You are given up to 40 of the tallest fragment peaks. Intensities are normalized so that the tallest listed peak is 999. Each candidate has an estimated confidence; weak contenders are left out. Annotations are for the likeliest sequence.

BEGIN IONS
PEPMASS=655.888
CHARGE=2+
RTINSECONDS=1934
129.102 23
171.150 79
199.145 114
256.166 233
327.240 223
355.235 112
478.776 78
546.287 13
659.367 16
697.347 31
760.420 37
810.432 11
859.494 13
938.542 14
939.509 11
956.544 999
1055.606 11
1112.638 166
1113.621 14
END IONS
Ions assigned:
- y5, 546.287
- y6 +L, 659.367
- y7 +T, 760.420
- y8 +V, 859.494
- y9 +P, 956.544
- y9²⁺, 478.776
- y10 +V, 1055.606
- y11 +G, 1112.638
- b2 +VV, 199.145
- b3 +G, 256.166
- b4 +V, 355.235
- y1-H2O, 129.102
- y9-H2O, 938.542
- y9-NH3, 939.509
- a2, 171.150
- a4, 327.240
Candidate peptides: {"VVGVPVTLNGDLK": "secure, 99%"}
Chemical formula: C59H103N15O18
Bonds covered: 7 of 12
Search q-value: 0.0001
From protein: Pyrophosphate--fructose 6-phosphate 1-phosphotransferase subunit alpha (PFP-ALPHA, A0A2R6RM90)
Location: 212-224
Organism: Actinidia chinensis
Measured neutral mass: 1309.761 Da

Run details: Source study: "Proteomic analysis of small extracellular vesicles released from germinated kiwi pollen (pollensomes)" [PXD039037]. Sample source (organism): Actinidia chinensis. The sample: material: extracellular vesicles from pollen; treatment: germinated pollen; medium: germination medium (10% sucrose, boric acid, calcium nitrate). For digestion, trypsin was used. Instrument | TripleTOF 6600.